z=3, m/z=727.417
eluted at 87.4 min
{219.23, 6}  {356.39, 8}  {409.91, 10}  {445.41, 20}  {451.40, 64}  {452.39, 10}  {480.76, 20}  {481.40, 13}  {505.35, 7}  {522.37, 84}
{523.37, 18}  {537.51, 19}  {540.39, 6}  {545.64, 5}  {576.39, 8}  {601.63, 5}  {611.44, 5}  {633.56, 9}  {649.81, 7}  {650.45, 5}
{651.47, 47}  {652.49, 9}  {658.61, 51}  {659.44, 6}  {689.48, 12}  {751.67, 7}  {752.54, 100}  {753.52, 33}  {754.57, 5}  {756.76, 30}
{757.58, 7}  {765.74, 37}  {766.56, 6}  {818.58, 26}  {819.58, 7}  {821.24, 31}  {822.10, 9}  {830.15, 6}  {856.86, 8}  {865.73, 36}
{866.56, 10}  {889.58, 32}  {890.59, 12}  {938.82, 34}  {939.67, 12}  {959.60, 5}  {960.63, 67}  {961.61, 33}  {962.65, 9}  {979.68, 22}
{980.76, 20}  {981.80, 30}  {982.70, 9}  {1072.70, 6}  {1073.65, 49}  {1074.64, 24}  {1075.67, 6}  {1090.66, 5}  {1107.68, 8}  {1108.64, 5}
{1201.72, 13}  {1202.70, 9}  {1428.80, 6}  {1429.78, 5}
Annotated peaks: y1 +K(itraq8) (451.40), y2 +A (522.37), y3 +E (651.47), y4 +T (752.54), y6 +NL (979.68), y7 +Q (1107.68), b2 +(itraq8)-AE (505.35), b3 +A (576.39), b4 +L (689.48), b5 +E (818.58), b5^2 (409.91), b6 +A (889.58), b6^2 (445.41), b7 +A (960.63), b7^2 (480.76), b8 +I (1073.65), b8^2 (537.51), b9 +Q (1201.72), b9^2 (601.63), b10^2 +N (658.61), b11 +L (1428.80), b12^2 +T (765.74), y3-H2O (633.56), y7-NH3 (1090.66), y7-H2O^2 (545.64), b12-H2O^2 (756.76), b13-H2O^2 (821.24), b14^2 or y5 (865.73), y1 isotope (452.39), y2 isotope (523.37), y3 isotope (652.49), y4 isotope (753.52), b5 isotope (819.58), b6 isotope (890.59), b7 isotope (961.61), b8 isotope (1074.64), y7 isotope (1108.64), b9 isotope (1202.70), b11 isotope (1429.78)
Peptide call: (itraq8)-AEALEAAIQNLTEAK(itraq8) (0.99)
Mods: an iTRAQ 8-plex tag on the N-terminus and an iTRAQ 8-plex tag on K15 | Formula: C81[13C]14H162N24[15N]2O31 | Calculated mass: 2179.2310 Da | Bond coverage: 13 of 14 | Source protein: Anaphase-promoting complex subunit 5 (Anapc5, A1L1K3) | Protein positions: 656-670 | Stretches of unproven order: A1-E2

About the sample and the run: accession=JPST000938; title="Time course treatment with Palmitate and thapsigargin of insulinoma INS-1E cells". The biological material was derived from Rattus rattus. Digestion: trypsin. How were the spectra acquired? On LTQ Orbitrap Velos, using CID. Low-resolution MS/MS; allow 0.5 m/z on fragment masses.